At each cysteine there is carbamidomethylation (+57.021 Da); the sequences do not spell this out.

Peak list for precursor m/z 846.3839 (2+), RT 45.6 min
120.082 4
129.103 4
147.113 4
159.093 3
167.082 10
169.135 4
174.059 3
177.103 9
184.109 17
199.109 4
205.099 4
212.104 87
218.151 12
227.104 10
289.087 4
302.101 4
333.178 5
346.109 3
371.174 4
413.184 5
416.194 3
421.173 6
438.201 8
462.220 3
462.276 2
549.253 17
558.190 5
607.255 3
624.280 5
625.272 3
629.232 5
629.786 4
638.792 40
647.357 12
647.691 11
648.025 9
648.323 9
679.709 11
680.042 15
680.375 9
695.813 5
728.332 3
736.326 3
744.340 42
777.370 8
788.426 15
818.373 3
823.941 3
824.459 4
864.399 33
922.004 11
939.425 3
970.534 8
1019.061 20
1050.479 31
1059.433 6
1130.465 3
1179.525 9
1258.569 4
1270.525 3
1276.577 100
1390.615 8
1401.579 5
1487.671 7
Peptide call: GFPNPEWSEVSEDAK (0.99)
Calculated monoisotopic mass: 1690.7475 Da
Mass error: +3.4 ppm
Matched intensity: 71%
From protein: MAP kinase-activated protein kinase 3 (MAPKAPK3, Q16644)
Protein's organism: Homo sapiens
Residues the ladder does not order: G1-F2
Identified fragments: y1 at 147.113 | y2 at 218.151 | y3 at 333.178 | y4 at 462.220 | y5 at 549.253 | y6 at 648.323 | y7 at 777.370 | y8 at 864.399 | y9 at 1050.479 | y10 at 1179.525 | y11 at 1276.577 | y11^2 at 638.792 | y12 at 1390.615 | y12^2 at 695.813 | y13 at 1487.671 | y13^2 at 744.340 | b2 at 205.099 | b4 at 416.194 | y1-18 at 129.103 | y11-18 at 1258.569 | y11-18^2 at 629.786 | b6-18 at 624.280 | a2 at 177.103 | internal PN-28 at 184.109 | internal PE-28 at 199.109 | internal PN at 212.104 | internal PE at 227.104 | internal PEW at 413.184 | internal PNPE at 438.201 | internal PEWSEV at 728.332 | imm. F at 120.082 | imm. W at 159.093

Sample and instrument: Species of origin: Homo sapiens. The data were collected using HCD fragmentation.